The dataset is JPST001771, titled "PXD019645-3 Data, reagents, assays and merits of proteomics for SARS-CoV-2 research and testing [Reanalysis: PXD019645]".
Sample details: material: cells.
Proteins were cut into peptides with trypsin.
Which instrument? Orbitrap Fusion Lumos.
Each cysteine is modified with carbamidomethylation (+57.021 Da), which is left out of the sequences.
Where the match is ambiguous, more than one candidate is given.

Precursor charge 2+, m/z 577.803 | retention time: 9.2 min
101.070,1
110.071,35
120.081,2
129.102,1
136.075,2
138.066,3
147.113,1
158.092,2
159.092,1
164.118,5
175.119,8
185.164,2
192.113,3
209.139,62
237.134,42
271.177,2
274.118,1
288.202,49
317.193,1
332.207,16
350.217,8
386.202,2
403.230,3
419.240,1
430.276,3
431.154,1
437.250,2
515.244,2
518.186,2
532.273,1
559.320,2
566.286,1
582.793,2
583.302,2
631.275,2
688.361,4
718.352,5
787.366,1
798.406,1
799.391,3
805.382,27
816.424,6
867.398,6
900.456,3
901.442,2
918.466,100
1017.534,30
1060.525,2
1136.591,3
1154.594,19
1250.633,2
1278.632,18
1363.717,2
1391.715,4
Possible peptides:
1) HVISWEDLR	0.99
Modified residues: none; Monoisotopic mass: 1153.5880 Da; Cleavages seen: 8 of 8; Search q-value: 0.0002; Neutral mass: 1153.591 Da
Fragment assignments: {"imm(H)": 110.071, "y1-NH3+": 158.092, "imm(W)": 159.092, "y1+": 175.119, "a2+": 209.139, "b2+": 237.134, "y2-NH3+": 271.177, "int(SW)": 274.118, "y2+": 288.202, "b3-H2O+": 332.207, "b3+": 350.217, "y3-NH3+": 386.202, "y3+": 403.230, "b4-H2O+": 419.240, "int(WED)": 431.154, "b4+": 437.250, "y4-NH3+": 515.244, "int(SWED)": 518.186, "y4+": 532.273, "y5+": 718.352, "y6-H2O+": 787.366, "y6+": 805.382, "b7+": 867.398, "y7-H2O+": 900.456, "y7-NH3+": 901.442, "y7+": 918.466, "y8+": 1017.534, "parent+": 1154.594}